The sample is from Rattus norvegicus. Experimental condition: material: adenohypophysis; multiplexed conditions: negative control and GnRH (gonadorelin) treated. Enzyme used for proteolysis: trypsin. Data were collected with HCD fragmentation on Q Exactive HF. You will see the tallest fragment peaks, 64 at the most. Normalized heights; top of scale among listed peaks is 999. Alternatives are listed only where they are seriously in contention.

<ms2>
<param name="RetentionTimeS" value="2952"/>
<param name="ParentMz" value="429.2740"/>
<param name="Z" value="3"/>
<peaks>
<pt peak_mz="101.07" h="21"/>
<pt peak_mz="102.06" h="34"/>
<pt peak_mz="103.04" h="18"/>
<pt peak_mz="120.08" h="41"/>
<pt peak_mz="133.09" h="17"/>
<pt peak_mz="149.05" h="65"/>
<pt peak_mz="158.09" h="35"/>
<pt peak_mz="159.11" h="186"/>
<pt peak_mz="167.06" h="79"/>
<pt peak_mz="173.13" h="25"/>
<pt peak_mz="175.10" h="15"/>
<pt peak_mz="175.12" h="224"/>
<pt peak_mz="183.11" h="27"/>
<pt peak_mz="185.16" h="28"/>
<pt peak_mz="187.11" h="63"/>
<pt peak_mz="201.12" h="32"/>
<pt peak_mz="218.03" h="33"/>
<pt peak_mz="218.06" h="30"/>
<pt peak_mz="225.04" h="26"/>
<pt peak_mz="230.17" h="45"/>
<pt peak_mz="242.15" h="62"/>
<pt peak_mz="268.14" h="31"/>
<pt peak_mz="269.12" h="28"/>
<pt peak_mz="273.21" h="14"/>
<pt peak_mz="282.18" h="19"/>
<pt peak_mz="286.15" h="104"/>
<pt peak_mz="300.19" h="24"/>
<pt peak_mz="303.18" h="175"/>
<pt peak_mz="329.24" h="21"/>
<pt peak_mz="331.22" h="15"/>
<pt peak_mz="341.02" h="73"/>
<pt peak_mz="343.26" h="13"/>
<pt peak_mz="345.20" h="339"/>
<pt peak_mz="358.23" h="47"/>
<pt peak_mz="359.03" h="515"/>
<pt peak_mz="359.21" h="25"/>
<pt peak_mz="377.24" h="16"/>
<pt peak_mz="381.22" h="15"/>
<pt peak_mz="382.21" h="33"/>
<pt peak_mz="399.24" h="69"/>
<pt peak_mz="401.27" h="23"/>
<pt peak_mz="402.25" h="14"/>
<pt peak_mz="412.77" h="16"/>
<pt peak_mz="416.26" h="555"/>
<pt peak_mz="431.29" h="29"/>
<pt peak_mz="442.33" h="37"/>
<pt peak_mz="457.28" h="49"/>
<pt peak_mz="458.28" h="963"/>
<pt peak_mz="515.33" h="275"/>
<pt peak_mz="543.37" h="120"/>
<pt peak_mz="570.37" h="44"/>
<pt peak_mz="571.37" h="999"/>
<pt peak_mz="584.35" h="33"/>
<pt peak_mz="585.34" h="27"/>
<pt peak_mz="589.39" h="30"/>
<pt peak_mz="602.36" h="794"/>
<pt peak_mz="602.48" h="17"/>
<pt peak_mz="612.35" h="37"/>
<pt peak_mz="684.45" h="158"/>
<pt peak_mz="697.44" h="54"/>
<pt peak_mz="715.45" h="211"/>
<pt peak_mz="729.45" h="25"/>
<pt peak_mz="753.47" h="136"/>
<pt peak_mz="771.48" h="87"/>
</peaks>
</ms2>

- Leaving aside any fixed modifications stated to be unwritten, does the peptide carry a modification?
  Yes; a TMT 6/10/11-plex tag on the N-terminus.

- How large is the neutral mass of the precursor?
  First m/z − 1.00728, then × 3: 1284.800 Da.

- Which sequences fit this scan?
  [TMT6plex]-DLILSVLQR 99%

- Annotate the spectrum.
  175.12: y1, 303.18: y2, 416.26: y3, 515.33: y4, 602.36: y5, 715.45: y6, 358.23: y6 2+, 345.20: b1, 458.28: b2, 571.37: b3, 684.45: b4, 771.48: b5, 158.09: y1-NH3, 286.15: y2-NH3, 399.24: y3-NH3, 584.35: y5-H2O, 585.34: y5-NH3, 697.44: y6-H2O, 753.47: b5-H2O, 543.37: a3, 159.11: internal SV-CO, 173.13: internal LS-CO, 183.11: internal LS-H2O, 187.11: internal SV, 201.12: internal LS, 242.15: internal LQ, 282.18: internal LSV-H2O, 300.19: internal LSV, 101.07: imm. Q, 230.17: cleaved tag

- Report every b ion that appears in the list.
  b1, b2, b3, b4 and b5.

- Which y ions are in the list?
  y1, y2, y3, y4, y5 and y6.

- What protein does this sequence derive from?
  Synaptotagmin-like protein 4 (Sytl4, Q8VHQ7), residues 16 to 24.